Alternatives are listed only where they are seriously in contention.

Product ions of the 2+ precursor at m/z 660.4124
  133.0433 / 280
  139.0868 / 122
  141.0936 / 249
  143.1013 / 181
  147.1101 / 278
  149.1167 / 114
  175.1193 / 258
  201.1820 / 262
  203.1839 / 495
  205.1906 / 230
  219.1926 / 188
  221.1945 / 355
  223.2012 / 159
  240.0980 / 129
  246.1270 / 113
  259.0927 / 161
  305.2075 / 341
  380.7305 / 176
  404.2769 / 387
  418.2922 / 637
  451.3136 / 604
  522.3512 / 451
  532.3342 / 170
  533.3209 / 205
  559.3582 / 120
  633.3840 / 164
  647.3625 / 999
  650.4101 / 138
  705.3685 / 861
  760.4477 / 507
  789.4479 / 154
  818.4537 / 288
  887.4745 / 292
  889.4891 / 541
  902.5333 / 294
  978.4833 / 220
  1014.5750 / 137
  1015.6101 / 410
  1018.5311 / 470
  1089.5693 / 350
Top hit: (itraq8)-ILTEIIASR - 0.90
Chemical formula: C52[13C]7H106N15[15N]O17; Error: -1.9 ppm; Matched intensity: 7%; Bond coverage: 4 of 8; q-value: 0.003; Observed mass: 1318.810 Da
Explained peaks: {"y1": 175.1193, "y5": 559.3582, "y7": 789.4479, "y8": 902.5333}

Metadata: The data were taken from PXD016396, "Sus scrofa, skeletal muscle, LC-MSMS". Material from Sus scrofa domesticus was analysed. Experimental condition: run type: fraction series; strain: Duroc x Landrace x Large White crossbred; material: longissimus dorsi skeletal muscle; multiplexed diets: control (1.31% lysine), lysine deficiency (0.83% lysine), lysine rescue, pooled reference; fraction: 12. Protein digestion was performed with trypsin. Acquired on Orbitrap Fusion with HCD.